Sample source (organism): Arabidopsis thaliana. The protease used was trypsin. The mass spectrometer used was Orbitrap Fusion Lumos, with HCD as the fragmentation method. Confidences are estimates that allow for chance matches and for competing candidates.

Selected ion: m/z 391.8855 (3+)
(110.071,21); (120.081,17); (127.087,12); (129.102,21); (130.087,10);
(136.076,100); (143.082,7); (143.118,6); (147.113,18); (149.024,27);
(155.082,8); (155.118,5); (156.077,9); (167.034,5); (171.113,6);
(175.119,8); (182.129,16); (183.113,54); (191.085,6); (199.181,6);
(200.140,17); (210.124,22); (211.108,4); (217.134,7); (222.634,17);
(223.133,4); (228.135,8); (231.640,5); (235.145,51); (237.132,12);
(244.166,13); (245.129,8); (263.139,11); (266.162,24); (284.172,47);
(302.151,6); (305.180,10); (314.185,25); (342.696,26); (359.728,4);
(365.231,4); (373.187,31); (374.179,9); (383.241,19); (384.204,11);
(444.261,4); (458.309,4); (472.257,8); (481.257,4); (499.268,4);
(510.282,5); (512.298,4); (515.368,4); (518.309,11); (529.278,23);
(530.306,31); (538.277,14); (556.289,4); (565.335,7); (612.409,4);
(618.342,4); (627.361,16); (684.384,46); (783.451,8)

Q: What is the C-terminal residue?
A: Lysine, symbol K.

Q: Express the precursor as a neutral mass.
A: Subtract 1.00728 from the m/z and multiply the result by 3: 1172.635 Da.

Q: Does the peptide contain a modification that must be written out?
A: No modifications to list.

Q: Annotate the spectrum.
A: 147.113 (y1); 284.172 (y2); 383.241 (y3); 530.306 (y4); 627.361 (y5); 314.185 (y5(2+)); 684.384 (y6); 342.696 (y6(2+)); 783.451 (y7); 228.135 (b2); 129.102 (y1-H2O); 130.087 (y1-NH3); 266.162 (y2-H2O); 365.231 (y3-H2O); 512.298 (y4-H2O); 210.124 (b2-H2O); 211.108 (b2-NH3); 373.187 (b3-H2O); 472.257 (b4-H2O); 529.278 (b5-H2O); 200.140 (a2); 127.087 (internal-GP-CO); 155.082 (internal-GP); 217.134 (internal-PF-CO); 235.145 (internal-VY-CO); 245.129 (internal-PF); 263.139 (internal-VY); 302.151 (internal-GPF); 384.204 (internal-FVH); 481.257 (internal-PFVH); 110.071 (immonium H); 120.081 (immonium F); 136.076 (immonium Y)

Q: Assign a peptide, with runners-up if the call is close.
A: QVYVGPFVHK 99%

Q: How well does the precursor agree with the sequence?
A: That is an error of +0.4 ppm, since the calculated m/z is 391.8854.